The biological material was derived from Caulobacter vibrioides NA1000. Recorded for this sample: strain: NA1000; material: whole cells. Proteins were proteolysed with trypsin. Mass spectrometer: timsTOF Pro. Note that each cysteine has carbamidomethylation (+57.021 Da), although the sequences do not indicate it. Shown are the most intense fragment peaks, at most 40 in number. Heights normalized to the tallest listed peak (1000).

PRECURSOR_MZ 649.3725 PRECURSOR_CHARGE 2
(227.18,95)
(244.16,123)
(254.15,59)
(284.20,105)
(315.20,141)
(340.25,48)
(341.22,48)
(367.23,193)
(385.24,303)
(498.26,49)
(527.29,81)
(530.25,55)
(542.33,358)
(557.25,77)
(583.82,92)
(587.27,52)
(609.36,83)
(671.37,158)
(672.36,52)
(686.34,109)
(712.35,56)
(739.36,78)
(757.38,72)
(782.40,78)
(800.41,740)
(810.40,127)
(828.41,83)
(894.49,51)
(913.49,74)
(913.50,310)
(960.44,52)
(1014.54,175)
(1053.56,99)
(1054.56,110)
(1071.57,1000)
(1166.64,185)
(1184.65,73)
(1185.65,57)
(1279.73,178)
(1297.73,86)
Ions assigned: b2 227.18 | y2 244.16 | b3 284.20 | y3 315.20 | b4-H2O 367.23 | y11-H2O(2+) 527.29 | y6 542.33 | y12-H2O(2+) 583.82 | b6-H2O 609.36 | y7 671.37 | y8-H2O 782.40 | y8 800.41 | b9-H2O 894.49 | y9 913.50 | y10 1014.54 | y11-H2O 1053.56 | y11-H2O isotope 1054.56 | y11 1071.57 | y12-H2O 1166.64 | y12 1184.65 | y12 isotope 1185.65 | precursor 1297.73
First choice: IIGTIEEGVAAPK (0.99)
PTMs: none
Theoretical neutral mass: 1296.7289 Da
Precursor mass error: +1.2 ppm
Matched intensity: 74%
Bond coverage: 9 of 12
Protein's organism: Caulobacter vibrioides
Order not shown by the fragments: G8-A10, P12-K13